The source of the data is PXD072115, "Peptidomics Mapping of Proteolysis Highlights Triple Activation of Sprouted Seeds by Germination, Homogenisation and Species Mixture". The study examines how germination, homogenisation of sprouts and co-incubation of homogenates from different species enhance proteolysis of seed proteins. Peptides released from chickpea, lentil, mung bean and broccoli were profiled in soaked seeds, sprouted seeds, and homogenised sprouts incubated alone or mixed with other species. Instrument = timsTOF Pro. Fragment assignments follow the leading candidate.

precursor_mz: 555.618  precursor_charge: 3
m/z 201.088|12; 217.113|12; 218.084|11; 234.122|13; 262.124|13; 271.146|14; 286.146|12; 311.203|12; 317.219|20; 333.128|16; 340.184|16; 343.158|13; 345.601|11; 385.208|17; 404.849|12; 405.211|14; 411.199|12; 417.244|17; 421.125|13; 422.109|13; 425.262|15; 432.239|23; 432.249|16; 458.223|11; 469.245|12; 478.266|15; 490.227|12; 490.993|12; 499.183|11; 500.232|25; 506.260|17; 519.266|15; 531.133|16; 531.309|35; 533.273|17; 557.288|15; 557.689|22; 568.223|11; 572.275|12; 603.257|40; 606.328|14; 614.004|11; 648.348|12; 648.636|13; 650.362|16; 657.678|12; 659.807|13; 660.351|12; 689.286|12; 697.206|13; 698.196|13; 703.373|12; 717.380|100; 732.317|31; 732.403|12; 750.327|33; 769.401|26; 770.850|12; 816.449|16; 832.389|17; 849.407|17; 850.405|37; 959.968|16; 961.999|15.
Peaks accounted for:
317.219,y3
432.249,y4
531.309,y5
660.351,y6
717.380,y7
816.449,y8
603.257,b5
750.327,b6
849.407,b7
732.317,b6-H2O
385.208,internal VVGE
405.211,internal KEF
506.260,internal TKEF
Possible identities: {"DETKEFVVGEVDVAK": "99%"}
Calculated monoisotopic mass: 1663.8305 Da | Matched intensity: 33% | Backbone bonds with an ion: 8 of 14 | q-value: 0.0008 | From protein: Uncharacterized protein LOC101495759 (LOC101495759, A0A1S2XUE3) | Position in protein: 111-125 | Taxon: Cicer arietinum | Stretches of unproven order: D1-E5, V13-K15